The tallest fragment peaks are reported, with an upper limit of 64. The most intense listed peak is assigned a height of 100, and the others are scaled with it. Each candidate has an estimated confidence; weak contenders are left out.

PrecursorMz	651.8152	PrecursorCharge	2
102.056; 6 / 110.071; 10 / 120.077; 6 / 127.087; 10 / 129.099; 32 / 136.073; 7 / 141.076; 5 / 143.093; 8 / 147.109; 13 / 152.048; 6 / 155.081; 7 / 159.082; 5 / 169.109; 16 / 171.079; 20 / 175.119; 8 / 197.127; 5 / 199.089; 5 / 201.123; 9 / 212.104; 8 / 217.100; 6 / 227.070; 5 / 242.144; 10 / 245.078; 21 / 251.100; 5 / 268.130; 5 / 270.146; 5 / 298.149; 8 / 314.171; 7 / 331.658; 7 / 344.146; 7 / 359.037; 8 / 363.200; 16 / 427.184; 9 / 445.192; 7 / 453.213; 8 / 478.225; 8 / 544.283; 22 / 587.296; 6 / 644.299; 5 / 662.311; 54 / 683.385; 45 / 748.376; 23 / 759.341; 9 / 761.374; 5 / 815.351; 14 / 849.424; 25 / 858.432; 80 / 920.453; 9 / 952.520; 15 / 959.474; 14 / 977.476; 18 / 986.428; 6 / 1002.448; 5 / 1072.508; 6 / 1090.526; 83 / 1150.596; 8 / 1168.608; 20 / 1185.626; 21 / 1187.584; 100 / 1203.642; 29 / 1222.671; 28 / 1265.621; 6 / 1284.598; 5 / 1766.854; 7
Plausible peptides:
1) EDVTPVPSDSTR [confident]
Modifications: none
Molecular formula: C53H87N15O23
Mass error: +4.5 ppm
Matched intensity: 26%
Peptide ends: one end was not made by the enzyme
Labelled peaks:
| m/z | ion |
|---|---|
| 102.056 | a1 |
| 175.119 | y1 |
| 227.070 | b2-H2O |
| 245.078 | b2 |
| 331.658 | y6++ |
| 344.146 | b3 |
| 363.200 | y3 |
| 427.184 | b4-H2O |
| 445.192 | b4 |
| 478.225 | y4 |
| 587.296 | y11++ |
| 644.299 | y6-H2O |
| 662.311 | y6 |
| 761.374 | y7 |
| 858.432 | y8 |
| 959.474 | y9 |

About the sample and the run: Peptides were produced with trypsin as the protease.